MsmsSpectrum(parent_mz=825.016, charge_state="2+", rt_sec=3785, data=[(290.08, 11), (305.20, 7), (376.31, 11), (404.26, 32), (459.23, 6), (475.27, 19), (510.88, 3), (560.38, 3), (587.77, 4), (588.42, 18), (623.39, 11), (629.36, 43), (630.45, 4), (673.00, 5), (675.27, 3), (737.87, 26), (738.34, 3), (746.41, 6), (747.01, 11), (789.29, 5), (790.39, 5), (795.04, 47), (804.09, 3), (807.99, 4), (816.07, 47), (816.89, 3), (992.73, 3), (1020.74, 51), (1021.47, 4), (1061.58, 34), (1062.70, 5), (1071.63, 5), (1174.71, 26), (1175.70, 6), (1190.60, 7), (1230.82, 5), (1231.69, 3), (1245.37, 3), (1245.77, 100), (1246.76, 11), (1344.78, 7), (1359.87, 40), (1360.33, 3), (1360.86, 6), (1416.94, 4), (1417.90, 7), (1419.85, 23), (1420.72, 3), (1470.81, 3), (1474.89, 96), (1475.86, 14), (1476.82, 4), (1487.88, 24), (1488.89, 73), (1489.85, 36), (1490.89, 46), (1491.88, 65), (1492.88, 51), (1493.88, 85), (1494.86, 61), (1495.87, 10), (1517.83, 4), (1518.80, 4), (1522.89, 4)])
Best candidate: [TMTpro]-VAIK[TMTpro]PLEDR - 99%
Modifications: a TMTpro tag on the N-terminus and a TMTpro tag on K4
Elemental formula: C62[13C]14H131N15[15N]4O20
Intensity explained: 49%
Bonds covered: 7 of 8
Assignments: 290.08 [y2], 376.31 [a1], 404.26 [b1], 475.27 [b2], 510.88 [b4 2+], 560.38 [a3], 587.77 [y7 2+], 588.42 [b3], 623.39 [y8 2+], 629.36 [y5], 630.45 [y5 M+1], 737.87 [b8 2+], 816.07 [p-H2O 2+], 992.73 [a4], 1020.74 [b4], 1061.58 [y6], 1062.70 [y6 M+1], 1174.71 [y7], 1175.70 [y7 M+1], 1230.82 [b6], 1231.69 [b6 M+1], 1245.77 [y8], 1246.76 [y8 M+1], 1359.87 [b7], 1474.89 [b8], 1475.86 [b8 M+1]

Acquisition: Sample: Streptomyces formicae. Conditions of this sample: material: whole-cell biomass; medium: SFM agar; time: 5 days growth. The proteins were cleaved with trypsin. Acquisition details: instrument Orbitrap Eclipse, fragmentation CID. Expect fragment mass errors of up to 0.5 m/z.